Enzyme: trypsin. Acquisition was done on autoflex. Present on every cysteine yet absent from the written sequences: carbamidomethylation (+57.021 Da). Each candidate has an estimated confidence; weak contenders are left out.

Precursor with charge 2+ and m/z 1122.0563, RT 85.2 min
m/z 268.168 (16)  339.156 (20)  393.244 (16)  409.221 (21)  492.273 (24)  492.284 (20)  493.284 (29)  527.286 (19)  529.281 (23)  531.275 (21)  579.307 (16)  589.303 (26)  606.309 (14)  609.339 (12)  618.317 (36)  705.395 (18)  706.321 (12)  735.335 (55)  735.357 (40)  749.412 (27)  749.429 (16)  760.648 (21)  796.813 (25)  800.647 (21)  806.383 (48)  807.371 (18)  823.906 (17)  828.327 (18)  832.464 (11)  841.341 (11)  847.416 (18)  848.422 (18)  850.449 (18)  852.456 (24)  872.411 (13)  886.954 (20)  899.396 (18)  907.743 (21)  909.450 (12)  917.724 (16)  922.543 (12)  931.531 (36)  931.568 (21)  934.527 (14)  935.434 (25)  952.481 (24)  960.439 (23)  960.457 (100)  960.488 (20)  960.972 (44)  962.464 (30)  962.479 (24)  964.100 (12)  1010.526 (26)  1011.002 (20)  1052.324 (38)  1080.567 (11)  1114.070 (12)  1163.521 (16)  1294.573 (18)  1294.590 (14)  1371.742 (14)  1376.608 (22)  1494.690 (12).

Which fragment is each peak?
b5 (492.284), y4-H2O (531.275), b6 (579.307), y5 (606.309), b7-H2O (618.317), y6 (735.335), b8 (749.412), y7 (806.383), y15-H2O 2+ (823.906), b9-H2O (832.464), b10-H2O (931.531), y8 (935.434), y18 2+ (960.457), b11 (1080.567), y10 (1163.521), y11 (1294.573), y12-NH3 (1376.608), y13 (1494.690)

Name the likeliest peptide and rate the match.
(-17.03)-QLVPASGLTVMDLEAEGTCLR
Confidence: 0.99

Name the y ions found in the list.
y5, y6, y7, y8, y10, y11, y13 and y18.

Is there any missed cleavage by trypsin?
Zero.

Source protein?
Pyridoxal-dependent decarboxylase domain-containing protein 1 (PDXDC1, Q6P996), residues 438 to 458; the same sequence is also encoded elsewhere (other genes: 1).